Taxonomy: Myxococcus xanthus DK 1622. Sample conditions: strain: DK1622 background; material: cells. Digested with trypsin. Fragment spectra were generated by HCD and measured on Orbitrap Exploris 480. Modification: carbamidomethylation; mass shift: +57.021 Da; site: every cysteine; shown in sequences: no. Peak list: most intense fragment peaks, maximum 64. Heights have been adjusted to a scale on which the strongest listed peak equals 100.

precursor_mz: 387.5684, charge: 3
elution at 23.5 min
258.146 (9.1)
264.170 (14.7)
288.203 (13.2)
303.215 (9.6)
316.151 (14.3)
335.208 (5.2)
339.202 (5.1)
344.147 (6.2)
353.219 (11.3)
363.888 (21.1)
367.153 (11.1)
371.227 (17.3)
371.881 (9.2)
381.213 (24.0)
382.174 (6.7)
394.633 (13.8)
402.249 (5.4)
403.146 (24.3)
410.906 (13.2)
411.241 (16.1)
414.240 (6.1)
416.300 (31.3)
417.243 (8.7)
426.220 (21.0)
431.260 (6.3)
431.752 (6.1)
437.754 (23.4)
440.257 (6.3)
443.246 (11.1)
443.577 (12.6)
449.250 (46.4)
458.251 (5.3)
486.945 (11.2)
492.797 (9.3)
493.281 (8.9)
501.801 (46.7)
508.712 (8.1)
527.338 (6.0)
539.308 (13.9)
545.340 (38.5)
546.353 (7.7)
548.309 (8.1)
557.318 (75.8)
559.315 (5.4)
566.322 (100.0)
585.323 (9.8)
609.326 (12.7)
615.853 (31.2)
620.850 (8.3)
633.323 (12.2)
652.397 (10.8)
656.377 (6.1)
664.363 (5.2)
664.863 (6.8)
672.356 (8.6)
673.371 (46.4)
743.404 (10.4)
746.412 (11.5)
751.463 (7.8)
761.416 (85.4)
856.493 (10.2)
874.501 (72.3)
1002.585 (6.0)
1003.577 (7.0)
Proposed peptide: APLQVLLGHGR (prob. 90%)
Mods: none; Formula: C52H89N17O13; Precursor mass error: +0.7 ppm; Intensity explained: 10%; Bonds covered: 6 of 10; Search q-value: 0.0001; Protein match: histidine kinase (MXAN_4640, Q1D3G7); Organism: Myxococcus xanthus; Measured neutral mass: 1159.683 Da; Order not fixed by the main ion series: P2-L3, G8-R11
Fragment annotation:
545.340,y10^2
426.220,y4
264.170,b3-H2O
539.308,y5
652.397,y6
751.463,y7
440.257,y8^2
431.752,y8-NH3^2
Probable co-eluting peptide: SLDVEKLSEELRK, 4+, precursor 387.22. Ions: y2 303.215, b3 316.151, y3 416.300, b6 672.356, y6 761.416, y7 874.501